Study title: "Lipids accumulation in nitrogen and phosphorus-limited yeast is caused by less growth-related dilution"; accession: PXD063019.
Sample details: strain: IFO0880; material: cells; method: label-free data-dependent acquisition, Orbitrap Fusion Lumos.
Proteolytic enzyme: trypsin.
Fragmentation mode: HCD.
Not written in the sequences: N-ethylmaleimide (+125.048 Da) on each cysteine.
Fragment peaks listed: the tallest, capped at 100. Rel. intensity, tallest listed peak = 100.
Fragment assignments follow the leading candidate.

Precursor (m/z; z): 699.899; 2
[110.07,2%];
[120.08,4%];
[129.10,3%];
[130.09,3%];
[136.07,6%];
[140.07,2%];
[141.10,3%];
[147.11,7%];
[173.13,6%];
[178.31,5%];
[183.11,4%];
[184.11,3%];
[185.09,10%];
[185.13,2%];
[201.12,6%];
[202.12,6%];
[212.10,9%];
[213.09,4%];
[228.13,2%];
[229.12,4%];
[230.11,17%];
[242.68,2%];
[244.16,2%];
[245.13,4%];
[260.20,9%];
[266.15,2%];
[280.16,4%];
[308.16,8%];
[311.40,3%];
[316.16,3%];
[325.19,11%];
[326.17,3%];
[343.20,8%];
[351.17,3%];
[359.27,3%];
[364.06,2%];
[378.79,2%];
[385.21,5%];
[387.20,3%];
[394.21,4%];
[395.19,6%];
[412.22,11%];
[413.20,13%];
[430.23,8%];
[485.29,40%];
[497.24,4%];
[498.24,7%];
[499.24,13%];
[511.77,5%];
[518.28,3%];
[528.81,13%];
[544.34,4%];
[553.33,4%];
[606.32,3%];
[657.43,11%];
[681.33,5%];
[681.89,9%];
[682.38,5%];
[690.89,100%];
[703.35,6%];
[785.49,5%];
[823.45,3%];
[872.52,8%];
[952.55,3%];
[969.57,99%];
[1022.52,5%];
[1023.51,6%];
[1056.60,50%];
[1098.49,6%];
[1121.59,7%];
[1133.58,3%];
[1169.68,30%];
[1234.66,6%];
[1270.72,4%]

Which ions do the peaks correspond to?
| m/z | ion |
|---|---|
| 690.89 | precursor-18^2 |
| 969.57 | y9 |
| 1056.60 | y10 |
| 485.29 | y9^2 |
| 1169.68 | y11 |
| 230.11 | b2 |
| 528.81 | y10^2 |
| 413.20 | b4-17 |
| 657.43 | y6 |
| 325.19 | b3-18 |
| 412.22 | b4-18 |
| 185.09 | internal SP |
| 260.20 | y2 |
| 212.10 | b2-18 |
| 343.20 | b3 |
| 430.23 | b4 |
| 872.52 | y8 |
| 147.11 | y1 |
| 1121.59 | b11-18 |
| 1023.51 | b10-17 |
| 173.13 | internal LS-28 |
| 201.12 | internal LS |
| 202.12 | a2 |
| 1234.66 | b12-18 |
| 385.21 | internal LSPS |
| 785.49 | y7 |
| 1022.52 | b10-18 |
| 544.34 | y5 |
| 213.09 | b2-17 |
| 1270.72 | y12 |
| 183.11 | internal LS-18 |
| 130.09 | y1-17 |
| 952.55 | y9-17 |
| 359.27 | y3 |
| 129.10 | y1-18 |
| 326.17 | b3-17 |
| 228.13 | internal LN |

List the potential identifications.
QTLSPSQLNAVLK
Chance of being right: 99%

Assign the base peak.
At m/z 690.89 the ion is precursor-18^2, which denotes the whole peptide after loss of water.

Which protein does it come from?
BY PROTMAP: gi|472581542|gb|EMS19276.1| DDHD domain containing protein [Rhodosporidium toruloides NP11] gi|647397005|emb|CDR39772.1| RHTO0S04e09120g1_1 [Rhodosporidium toruloides] (FGENESH: predicted gene_1.368, A0A0K3C754, Rhodotorula toruloides), residues 80 to 92.

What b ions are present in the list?
b2, b3 and b4.